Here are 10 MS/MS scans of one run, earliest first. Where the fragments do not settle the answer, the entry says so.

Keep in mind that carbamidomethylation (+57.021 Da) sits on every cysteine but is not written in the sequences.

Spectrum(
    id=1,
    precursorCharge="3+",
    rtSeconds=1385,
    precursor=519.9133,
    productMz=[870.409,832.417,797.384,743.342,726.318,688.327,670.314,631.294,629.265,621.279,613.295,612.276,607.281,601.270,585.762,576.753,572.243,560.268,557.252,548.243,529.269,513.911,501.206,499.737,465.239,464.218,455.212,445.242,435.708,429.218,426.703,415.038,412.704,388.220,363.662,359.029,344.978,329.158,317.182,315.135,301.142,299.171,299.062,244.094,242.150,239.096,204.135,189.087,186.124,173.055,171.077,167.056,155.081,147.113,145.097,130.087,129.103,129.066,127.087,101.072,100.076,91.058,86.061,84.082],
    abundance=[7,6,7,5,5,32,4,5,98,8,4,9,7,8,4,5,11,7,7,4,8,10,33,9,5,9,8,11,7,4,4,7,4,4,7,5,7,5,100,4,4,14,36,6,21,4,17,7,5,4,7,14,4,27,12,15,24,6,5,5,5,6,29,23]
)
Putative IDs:
* GDRGDAGP[+15.9949]KGADGAP[+15.9949]GK (confidence 0.55)
Observed mass: 1556.718 Da
Fragment matches: 84.082: immonium K-NH3 | 101.072: int(AG-CO) | 129.066: int(AG) | 129.103: y1-H2O+ | 130.087: y1-NH3+ | 147.113: y1+ | 171.077: int(GP[+15.9949]) | 173.055: b2+ | 186.124: y2-H2O+ | 204.135: y2+ | 242.150: int(P[+15.9949]K) | 244.094: int(GDA) | 299.171: y3-H2O+ | 315.135: b7++ | 317.182: y3+ | 329.158: b3+ | 388.220: y4+ | 426.703: b9-H2O++ | 435.708: b9++ | 445.242: y5+ | 455.212: b10-H2O++ | 464.218: b10++ | 465.239: y10++ | 499.737: b11++ | 501.206: b5+ | 513.911: prec-H2O+++ | 529.269: y12++ | 548.243: b12-H2O++ | 557.252: b12++ | 560.268: y6+ | 572.243: b6+ | 576.753: b13-H2O++ | 585.762: b13++ | 601.270: a7+ | 612.276: b14-H2O++ | 613.295: y7-H2O+ | 621.279: b14++ | 629.265: b7+ | 670.314: y8-H2O+ | 688.327: y8+ | 870.409: b9+

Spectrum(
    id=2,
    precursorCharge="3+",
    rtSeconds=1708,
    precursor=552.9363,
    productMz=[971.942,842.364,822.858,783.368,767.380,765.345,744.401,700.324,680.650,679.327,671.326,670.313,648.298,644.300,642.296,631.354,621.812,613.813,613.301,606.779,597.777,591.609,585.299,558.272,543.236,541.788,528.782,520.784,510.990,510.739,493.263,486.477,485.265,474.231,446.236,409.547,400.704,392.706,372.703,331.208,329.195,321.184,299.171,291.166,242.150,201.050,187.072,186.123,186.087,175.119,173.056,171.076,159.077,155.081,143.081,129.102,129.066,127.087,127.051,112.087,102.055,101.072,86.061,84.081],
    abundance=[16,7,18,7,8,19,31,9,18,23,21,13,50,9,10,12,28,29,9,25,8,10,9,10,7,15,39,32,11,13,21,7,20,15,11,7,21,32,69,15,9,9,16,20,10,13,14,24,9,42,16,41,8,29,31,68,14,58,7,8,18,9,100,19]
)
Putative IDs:
* GDAGP[+15.9949]KGADGAP[+15.9949]GKDGVR (confidence 0.70)
Observed mass: 1655.787 Da
Fragment matches: 84.081: immonium K-NH3 | 112.087: immonium R-NH3 | 173.056: b2+ | 175.119: y1+ | 331.208: y3+ | 372.703: y7++ | 446.236: y4+ | 558.272: y12++ | 597.777: b14-NH3++ | 613.813: y13-NH3++ | 631.354: y6+ | 670.313: b8+ | 744.401: y7+ | 842.364: b10+

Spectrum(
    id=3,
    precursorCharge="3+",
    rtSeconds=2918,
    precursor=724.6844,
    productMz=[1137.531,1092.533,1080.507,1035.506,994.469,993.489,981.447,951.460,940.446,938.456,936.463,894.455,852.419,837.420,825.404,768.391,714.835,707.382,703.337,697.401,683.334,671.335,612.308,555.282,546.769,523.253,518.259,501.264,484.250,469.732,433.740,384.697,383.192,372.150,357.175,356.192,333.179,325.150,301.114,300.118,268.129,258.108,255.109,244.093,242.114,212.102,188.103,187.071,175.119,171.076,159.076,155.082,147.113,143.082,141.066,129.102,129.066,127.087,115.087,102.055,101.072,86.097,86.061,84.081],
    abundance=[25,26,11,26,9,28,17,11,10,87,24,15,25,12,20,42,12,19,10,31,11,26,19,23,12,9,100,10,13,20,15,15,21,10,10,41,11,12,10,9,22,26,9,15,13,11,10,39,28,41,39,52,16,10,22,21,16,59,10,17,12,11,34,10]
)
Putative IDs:
* GETGPAGRPGEAGPP[+15.9949]GPP[+15.9949]GPAGEK (confidence 0.40)
Observed mass: 2171.031 Da
Fragment matches: 84.081: immonium K-NH3 | 101.072: int(AG-CO) | 102.055: immonium E | 127.087: int(GP-CO) | 129.066: int(AG) | 129.102: y1-H2O+ | 143.082: int(P[+15.9949]G-CO) | 147.113: y1+ | 155.082: int(GP) | 159.076: a2+ | 171.076: int(P[+15.9949]G) | 187.071: b2+ | 258.108: int(GEA) | 268.129: int(GPP[+15.9949]) | 325.150: int(GPP[+15.9949]G) | 333.179: y3+ | 384.697: y8++ | 469.732: y10++ | 501.264: y5+ | 518.259: y11++ | 546.769: y12++ | 671.335: y7+ | 714.835: y16-H2O++ | 768.391: y8+ | 825.404: y9+ | 938.456: y10+ | 993.489: y22++ | 1035.506: y11+ | 1080.507: b12+ | 1092.533: y12+ | 1137.531: b13+

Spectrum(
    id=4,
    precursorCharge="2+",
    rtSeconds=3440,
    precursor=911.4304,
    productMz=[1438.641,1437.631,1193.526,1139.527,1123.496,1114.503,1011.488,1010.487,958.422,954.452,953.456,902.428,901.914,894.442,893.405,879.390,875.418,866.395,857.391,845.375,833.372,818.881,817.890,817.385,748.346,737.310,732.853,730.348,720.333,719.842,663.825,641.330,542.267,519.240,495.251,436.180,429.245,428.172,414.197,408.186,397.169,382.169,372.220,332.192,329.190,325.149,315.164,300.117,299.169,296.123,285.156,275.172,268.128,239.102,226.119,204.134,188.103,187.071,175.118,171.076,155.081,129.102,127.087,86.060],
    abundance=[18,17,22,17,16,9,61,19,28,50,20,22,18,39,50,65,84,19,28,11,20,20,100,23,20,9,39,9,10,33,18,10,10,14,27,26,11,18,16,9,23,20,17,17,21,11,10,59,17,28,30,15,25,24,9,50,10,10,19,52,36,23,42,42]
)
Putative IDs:
* GEPGSVGPQGPPGPSGEEGK as its M+2 isotope (confidence 0.90)
Modified residues: none
Elemental formula: C76H118N22O30
Theoretical neutral mass: 1818.8384 Da
Observed mass: 1820.846 Da (M+2 peak)
Residues the ladder does not order: G1-E2, P3-S5, V6-P8, P12-S15, G16-E18, G19-K20
Fragment matches: 129.102: y1-H2O+ | 187.071: b2+ | 204.134: y2+ | 315.164: y3-H2O+ | 428.172: b5+ | 519.240: y5+ | 817.385: y18++ | 817.890: y18++ M+1 | 857.391: y9+ | 866.395: b10+ | 901.914: prec-NH3++ | 954.452: y10+ | 1011.488: y11+ | 1139.527: y12+

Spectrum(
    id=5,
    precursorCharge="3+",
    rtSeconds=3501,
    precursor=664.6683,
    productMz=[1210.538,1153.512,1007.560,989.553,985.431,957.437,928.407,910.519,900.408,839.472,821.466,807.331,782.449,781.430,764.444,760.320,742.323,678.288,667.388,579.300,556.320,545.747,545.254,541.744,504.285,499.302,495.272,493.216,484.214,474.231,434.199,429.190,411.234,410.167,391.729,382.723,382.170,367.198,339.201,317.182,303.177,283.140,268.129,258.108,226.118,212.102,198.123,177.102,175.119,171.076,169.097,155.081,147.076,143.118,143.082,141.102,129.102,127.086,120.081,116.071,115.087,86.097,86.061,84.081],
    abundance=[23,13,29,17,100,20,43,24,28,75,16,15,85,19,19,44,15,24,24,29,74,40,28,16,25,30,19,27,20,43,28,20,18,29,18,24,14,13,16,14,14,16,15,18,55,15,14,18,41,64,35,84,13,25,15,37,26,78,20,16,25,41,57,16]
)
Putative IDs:
* SGDRGETGPAGPAGP[+15.9949]IGPVGAR (confidence 0.75)
Observed mass: 1990.983 Da
Fragment matches: 86.097: immonium L/I | 127.086: int(GP-CO) | 141.102: int(PA-CO) | 143.082: int(GP[+15.9949]-CO) | 155.081: int(GP) | 169.097: int(PA) | 171.076: int(GP[+15.9949]) | 175.119: y1+ | 226.118: int(GPA) | 283.140: int(GPAG) | 303.177: y3+ | 391.729: y8++ | 429.190: b9++ | 484.214: b11-H2O++ | 493.216: b11++ | 499.302: y5+ | 504.285: y11++ | 541.744: b12++ | 556.320: y6+ | 760.320: b8+ | 782.449: y8+ | 839.472: y9+ | 928.407: b10+ | 957.437: a11+ | 985.431: b11+ | 1007.560: y11+ | 1153.512: b13+ | 1210.538: b14+

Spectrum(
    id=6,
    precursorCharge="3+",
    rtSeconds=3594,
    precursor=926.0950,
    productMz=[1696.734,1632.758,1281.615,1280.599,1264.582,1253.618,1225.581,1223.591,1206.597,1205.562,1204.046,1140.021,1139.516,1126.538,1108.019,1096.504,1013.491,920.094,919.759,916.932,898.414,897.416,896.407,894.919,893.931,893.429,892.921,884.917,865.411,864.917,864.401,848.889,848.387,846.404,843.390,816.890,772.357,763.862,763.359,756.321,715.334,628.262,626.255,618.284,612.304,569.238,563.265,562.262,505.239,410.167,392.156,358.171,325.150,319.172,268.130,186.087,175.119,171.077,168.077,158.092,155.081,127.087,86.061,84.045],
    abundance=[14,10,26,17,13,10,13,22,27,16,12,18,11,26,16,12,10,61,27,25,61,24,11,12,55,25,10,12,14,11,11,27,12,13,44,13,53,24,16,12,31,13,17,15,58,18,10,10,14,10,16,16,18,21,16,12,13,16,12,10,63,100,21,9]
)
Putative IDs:
* QGPSGPSGERGP[+15.9949]P[+15.9949]GP[+15.9949]M[+15.9949]PP[+15.9949]GLAGPP[+15.9949]GESGR (confidence 0.15)
* QGPSGP[+15.9949]SGERGPP[+15.9949]GP[+15.9949]M[+15.9949]PP[+15.9949]GLAGPP[+15.9949]GESGR (confidence 0.15)
* QGPSGP[+15.9949]SGERGP[+15.9949]P[+15.9949]GPM[+15.9949]PP[+15.9949]GLAGPP[+15.9949]GESGR (confidence 0.05)
Observed mass: 2775.263 Da
Fragment matches, assuming the first: 84.045: immonium E-H2O | 158.092: a2+ | 168.077: b2-H2O+ | 175.119: y1+ | 186.087: b2+ | 268.130: int(PP[+15.9949]G) | 319.172: y3+ | 325.150: int(GPP[+15.9949]G) | 358.171: y7++ | 410.167: b5-NH3+ | 505.239: y5+ | 562.262: b12++ | 612.304: y13++ | 618.284: y6+ | 715.334: y7+ | 772.357: y8+ | 843.390: y9+ | 864.401: y27+++ | 920.094: prec-H2O+++ | 1013.491: y11+ | 1126.538: y12+ | 1204.046: y25++ | 1223.591: y13+

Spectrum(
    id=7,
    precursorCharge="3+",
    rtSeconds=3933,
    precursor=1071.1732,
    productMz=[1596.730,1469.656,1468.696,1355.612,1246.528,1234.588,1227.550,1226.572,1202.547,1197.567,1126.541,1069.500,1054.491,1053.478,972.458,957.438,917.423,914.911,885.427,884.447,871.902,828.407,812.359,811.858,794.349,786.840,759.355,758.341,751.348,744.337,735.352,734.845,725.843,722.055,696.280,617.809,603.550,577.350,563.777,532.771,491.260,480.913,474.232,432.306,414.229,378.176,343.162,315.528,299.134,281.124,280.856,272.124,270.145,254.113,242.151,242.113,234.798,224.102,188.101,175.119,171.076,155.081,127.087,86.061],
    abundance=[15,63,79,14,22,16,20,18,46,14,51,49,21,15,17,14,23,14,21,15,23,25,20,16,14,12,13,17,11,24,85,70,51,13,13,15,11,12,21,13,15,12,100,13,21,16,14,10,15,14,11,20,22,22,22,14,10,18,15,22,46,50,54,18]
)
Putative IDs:
* GPSGPP[+15.9949]GPDGNKGEPGVVGAP[+15.9949]GTAGPSGPSGLP[+15.9949]GER (confidence 0.25)
* GPSGPPGPDGNKGEP[+15.9949]GVVGAP[+15.9949]GTAGPSGPSGLP[+15.9949]GER (confidence 0.10)
Observed mass: 3210.498 Da
Fragment matches, assuming the first: 127.087: a2+ | 155.081: b2+ | 171.076: int(P[+15.9949]G) | 175.119: y1+ | 224.102: b3-H2O+ | 242.113: b3+ | 254.113: int(P[+15.9949]GT-H2O) | 272.124: int(P[+15.9949]GT) | 281.124: b4-H2O+ | 299.134: b4+ | 343.162: int(AP[+15.9949]GT) | 378.176: b5-H2O+ | 474.232: y4+ | 563.777: y12++ | 725.843: y16-H2O++ | 734.845: y16++ | 735.352: y16++ M+1 | 828.407: y8+ | 885.427: y9+ | 957.438: b22++ | 972.458: y10+ | 1069.500: y11+ | 1126.541: y12+ | 1197.567: y13+ | 1246.528: b14-NH3+ | 1468.696: y16+ | 1596.730: y18+

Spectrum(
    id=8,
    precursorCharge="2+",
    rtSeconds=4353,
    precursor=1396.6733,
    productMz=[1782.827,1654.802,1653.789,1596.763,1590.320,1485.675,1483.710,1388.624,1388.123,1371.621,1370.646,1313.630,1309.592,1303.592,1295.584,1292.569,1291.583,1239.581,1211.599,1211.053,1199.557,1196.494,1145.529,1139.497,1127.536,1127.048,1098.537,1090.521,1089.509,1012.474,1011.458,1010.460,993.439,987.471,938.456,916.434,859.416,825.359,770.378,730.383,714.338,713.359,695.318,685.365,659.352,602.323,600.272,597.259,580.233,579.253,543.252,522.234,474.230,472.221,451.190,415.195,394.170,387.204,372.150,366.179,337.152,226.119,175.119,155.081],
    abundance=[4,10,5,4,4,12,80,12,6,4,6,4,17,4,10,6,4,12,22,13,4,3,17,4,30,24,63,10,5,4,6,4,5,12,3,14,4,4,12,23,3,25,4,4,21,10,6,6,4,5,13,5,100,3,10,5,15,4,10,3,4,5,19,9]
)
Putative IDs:
* GEQGPAGPP[+15.9949]GFQGLP[+15.9949]GPAGTAGEAGKP[+15.9949]GER (confidence 0.35)
Observed mass: 2791.332 Da
Fragment matches: 155.081: int(GP) | 175.119: y1+ | 226.119: int(GPA) | 372.150: b4+ | 415.195: int(PP[+15.9949]GF) | 451.190: b5-H2O+ | 474.230: y4+ | 522.234: b6-H2O+ | 543.252: int(PP[+15.9949]GFQ) | 579.253: b7-H2O+ | 580.233: b7-NH3+ | 597.259: b7+ | 600.272: int(PP[+15.9949]GFQG) | 602.323: y5+ | 659.352: y6+ | 713.359: y7-NH3+ | 730.383: y7+ | 859.416: y8+ | 916.434: y9+ | 987.471: y10+ | 993.439: b11-H2O+ | 1011.458: b11+ | 1098.537: y23++ | 1127.048: y24++ | 1127.536: y12-H2O+ | 1139.497: b12+ | 1199.557: y13-NH3+ | 1239.581: y27++ | 1291.583: b14-H2O+ | 1292.569: b14-NH3+ | 1309.592: b14+ | 1313.630: y14+ | 1370.646: y15+ | 1483.710: y16+ | 1653.789: y18+ | 1654.802: y18+ M+1

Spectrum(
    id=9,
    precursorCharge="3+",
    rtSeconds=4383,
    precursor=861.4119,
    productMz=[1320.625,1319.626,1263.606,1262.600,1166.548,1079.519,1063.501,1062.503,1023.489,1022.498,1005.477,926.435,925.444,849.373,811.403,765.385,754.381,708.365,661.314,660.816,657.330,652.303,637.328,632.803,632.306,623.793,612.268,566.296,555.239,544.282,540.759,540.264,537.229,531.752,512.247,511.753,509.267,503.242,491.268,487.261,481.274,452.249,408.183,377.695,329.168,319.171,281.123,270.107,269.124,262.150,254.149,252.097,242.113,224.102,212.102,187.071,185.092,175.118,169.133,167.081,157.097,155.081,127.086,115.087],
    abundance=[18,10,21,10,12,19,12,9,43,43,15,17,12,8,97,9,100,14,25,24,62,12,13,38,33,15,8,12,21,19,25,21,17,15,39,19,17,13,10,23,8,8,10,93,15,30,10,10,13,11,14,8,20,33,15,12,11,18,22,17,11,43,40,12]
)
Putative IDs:
* GEN[+0.9840]GPVGPTGPVGSAGPSGPNGPPGPAGSR (confidence 0.85)
Modified residues: deamidation on N3
Elemental formula: C108H168N34O40
Theoretical neutral mass: 2581.2157 Da
Observed mass: 2581.214 Da
Residues the ladder does not order: G1-E2, N3-V6, G7-V12, G13-P24, P26-A27
Fragment matches: 175.118: y1+ | 187.071: b2+ | 262.150: y2+ | 319.171: y3+ | 487.261: y5+ | 537.229: b6-H2O+ | 544.282: y6+ | 555.239: b6+ | 849.373: b10-H2O+ | 1063.501: b12+

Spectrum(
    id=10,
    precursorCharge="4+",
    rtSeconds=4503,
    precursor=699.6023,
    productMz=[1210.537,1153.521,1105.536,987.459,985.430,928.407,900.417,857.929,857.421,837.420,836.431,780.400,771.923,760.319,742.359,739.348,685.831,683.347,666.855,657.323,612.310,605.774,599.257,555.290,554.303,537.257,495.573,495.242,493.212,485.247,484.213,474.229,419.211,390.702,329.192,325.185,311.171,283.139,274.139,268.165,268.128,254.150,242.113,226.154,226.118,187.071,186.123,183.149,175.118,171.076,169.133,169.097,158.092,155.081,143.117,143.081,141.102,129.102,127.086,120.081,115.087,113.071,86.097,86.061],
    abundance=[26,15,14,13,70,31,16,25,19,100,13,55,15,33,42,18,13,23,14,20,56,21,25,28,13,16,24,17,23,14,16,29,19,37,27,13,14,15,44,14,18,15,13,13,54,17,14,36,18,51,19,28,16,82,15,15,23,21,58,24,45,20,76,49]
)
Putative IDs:
* SGDRGETGPAGPAGPVGP[+15.9949]VGARGPAGPQGPR (confidence 0.25)
* SGDRGETGPAGPAGPVGPVGARGP[+15.9949]AGPQGPR (confidence 0.05)
Observed mass: 2794.380 Da
Fragment matches, assuming the first: 158.092: y1-NH3+ | 175.118: y1+ | 226.118: int(GPA) | 254.150: int(GPV) | 283.139: int(GPQ) | 311.171: int(GPVG) | 325.185: int(AGPV) | 329.192: y3+ | 484.213: b11-H2O++ | 554.303: y5+ | 605.774: b14++ | 666.855: y14++ | 760.319: b8+ | 836.431: y9+ | 900.417: a10+ | 928.407: b10+ | 985.430: b11+ | 1153.521: b13+ | 1210.537: b14+

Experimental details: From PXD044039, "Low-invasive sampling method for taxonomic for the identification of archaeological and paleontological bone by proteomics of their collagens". Tape-disc sampling of bone, urea extraction, 10 kDa filter eFASP tryptic digestion (or gelatinization and in-solution trypsin digestion for other sampling methods), C18 desalting; LC-MS/MS on Q Exactive Plus and MALDI FTICR MS. Sample conditions: material: bone. Proteolysis: trypsin. Data were collected on Q Exactive Plus.